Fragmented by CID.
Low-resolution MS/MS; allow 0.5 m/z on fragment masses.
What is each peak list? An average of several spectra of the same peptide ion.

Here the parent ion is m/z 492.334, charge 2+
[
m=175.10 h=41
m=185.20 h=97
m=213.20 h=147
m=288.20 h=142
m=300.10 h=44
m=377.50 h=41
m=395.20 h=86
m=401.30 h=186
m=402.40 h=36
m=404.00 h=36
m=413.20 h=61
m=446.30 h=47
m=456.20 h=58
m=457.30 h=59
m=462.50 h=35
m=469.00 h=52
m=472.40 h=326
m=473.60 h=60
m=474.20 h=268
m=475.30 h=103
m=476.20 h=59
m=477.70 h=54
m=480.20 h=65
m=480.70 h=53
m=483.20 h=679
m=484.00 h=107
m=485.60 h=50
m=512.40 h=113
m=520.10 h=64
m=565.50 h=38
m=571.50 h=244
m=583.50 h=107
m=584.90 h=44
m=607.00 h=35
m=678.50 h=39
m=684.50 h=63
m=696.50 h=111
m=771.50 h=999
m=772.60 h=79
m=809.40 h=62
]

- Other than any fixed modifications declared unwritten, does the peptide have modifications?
  No.

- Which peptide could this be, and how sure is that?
  LVSLVALLR
Estimated probability: 0.99

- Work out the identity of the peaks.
  175.10  y1
185.20  a2
213.20  b2
288.20  y2
300.10  b3
395.20  b4-H2O
401.30  y3
402.40  y3+i
413.20  b4
472.40  y4
483.20  p-H2O(2+)
512.40  b5
565.50  b6-H2O
571.50  y5
583.50  b6
678.50  b7-H2O
684.50  y6
696.50  b7
771.50  y7
772.60  y7+i

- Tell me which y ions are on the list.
  y1, y2, y3, y4, y5, y6 and y7.